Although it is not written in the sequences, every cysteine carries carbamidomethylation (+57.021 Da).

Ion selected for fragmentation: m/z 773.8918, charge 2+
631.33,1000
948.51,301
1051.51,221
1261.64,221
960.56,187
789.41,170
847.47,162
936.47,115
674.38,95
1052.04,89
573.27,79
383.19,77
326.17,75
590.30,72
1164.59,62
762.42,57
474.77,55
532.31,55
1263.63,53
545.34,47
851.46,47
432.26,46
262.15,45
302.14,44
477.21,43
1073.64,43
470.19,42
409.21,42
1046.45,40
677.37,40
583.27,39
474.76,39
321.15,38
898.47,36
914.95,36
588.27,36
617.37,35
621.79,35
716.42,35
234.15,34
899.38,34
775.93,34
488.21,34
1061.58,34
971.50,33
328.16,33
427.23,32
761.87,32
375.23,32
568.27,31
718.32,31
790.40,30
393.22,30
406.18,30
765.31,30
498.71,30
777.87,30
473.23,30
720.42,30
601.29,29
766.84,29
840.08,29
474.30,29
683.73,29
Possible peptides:
1. DGIPIDFDELGISR: confident
PTMs: none
Elemental formula: C68H107N17O24
Monoisotopic mass: 1545.7675 Da
Precursor error: +1.0 ppm
Share of listed intensity explained: 47%
Bonds covered: 10 of 13
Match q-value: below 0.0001
Measured neutral mass: 1545.769 Da
Fragment assignments: y2 at 262.15 | PID internal at 326.17 | y3 at 375.23 | b4 at 383.19 | y4 at 432.26 | y5 at 545.34 | y11++ at 631.33 | y6 at 674.38 | y7 at 789.41 | y8 at 936.47 | y9 at 1051.51 | y10 at 1164.59 | y11 at 1261.64

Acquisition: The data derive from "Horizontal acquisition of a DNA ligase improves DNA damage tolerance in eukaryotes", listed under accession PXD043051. The biological source of the sample is Adineta vaga. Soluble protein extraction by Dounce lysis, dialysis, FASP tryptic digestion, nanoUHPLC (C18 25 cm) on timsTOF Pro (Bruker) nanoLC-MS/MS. Proteolysis: trypsin. Tandem mass spectra were obtained on timsTOF Pro.